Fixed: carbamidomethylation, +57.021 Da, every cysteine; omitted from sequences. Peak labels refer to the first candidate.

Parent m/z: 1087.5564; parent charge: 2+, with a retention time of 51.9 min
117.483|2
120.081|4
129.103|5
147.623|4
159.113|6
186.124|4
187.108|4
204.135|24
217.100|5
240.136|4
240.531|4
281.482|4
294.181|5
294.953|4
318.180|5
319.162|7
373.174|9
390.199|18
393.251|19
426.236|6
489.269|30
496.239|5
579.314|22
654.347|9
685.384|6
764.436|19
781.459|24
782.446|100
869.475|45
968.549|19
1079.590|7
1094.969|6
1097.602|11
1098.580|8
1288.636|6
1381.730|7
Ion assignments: y2 = 204.135 | y3 = 319.162 | y4 = 390.199 | y5 = 489.269 | y7 = 685.384 | y8 = 782.446 | y9 = 869.475 | y10 = 968.549 | y11 = 1097.602 | y14 = 1381.730 | b2 = 187.108 | y1-H2O = 129.103 | y2-H2O = 186.124 | y4-NH3 = 373.174 | y11-H2O = 1079.590 | y13-NH3(2+) = 654.347 | b5-H2O = 426.236 | a2 = 159.113 | internal PPV = 294.181 | internal PPVV = 393.251 | internal PPVVAN(deam) = 579.314 | Imm-F = 120.081
Proposed sequence: SVSGLDSFGNLEVSPPVVAN(deam)GK - very high
PTMs: deamidation on N20 | Molecular formula: C95H152N24O34 | Explained intensity: 78% | Cleavages seen: 11 of 21 | Protein: Protein-arginine deiminase type-3 (PADI3, Q9ULW8) | Protein positions: 400-421 | Taxon: Homo sapiens | Neutral mass: 2173.098 Da | Order not fixed by the main ion series: S1-V2, S3-F8, G9-L11, P16-V17, G21-K22

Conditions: The analysed material came from Homo sapiens. Peptides were produced with trypsin as the protease. The fragments were produced by HCD.